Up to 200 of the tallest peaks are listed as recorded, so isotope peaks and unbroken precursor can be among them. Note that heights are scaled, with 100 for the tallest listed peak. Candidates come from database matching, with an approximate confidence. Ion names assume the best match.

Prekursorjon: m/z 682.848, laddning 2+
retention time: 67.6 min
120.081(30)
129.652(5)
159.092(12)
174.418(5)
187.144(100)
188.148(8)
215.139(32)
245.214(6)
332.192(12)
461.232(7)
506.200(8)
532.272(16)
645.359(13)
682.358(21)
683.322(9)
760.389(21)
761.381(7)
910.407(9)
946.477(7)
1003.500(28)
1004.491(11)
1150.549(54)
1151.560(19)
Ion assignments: 332.192 -> y3 +GQK | 461.232 -> y4 +E | 532.272 -> y5 +A | 645.359 -> y6 +I | 760.389 -> y7 +D | 946.477 -> y8 +W | 1003.500 -> y9 +G | 1150.549 -> y10 +F | 215.139 -> b2 +TI | 187.144 -> a2 | 120.081 -> imm F | 159.092 -> imm W | 188.148 -> a2 M+1 | 1151.560 -> y10 M+1
Matches: {"TIFGWDIAEGQK": "99%"}
Formula: C63H93N15O19
Monoisotopic mass: 1363.6772 Da
Share of listed intensity explained: 82%
Backbone bonds with an ion: 8 of 11
Source protein: Carboxypeptidase (AO090103000026, Q2TZ11)
Residues: 509-520
Order taken from the database: T1-I2, G10-K12

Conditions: Organisms in this study: Lathyrus oleraceus and Aspergillus oryzae RIB40. Recorded for this sample: material: aqueous extract of colonized pea; time: 7 days; medium: whole yellow pea (solid-state fermentation). The digest was prepared with trypsin. Instrument for these spectra: Orbitrap Exploris 480.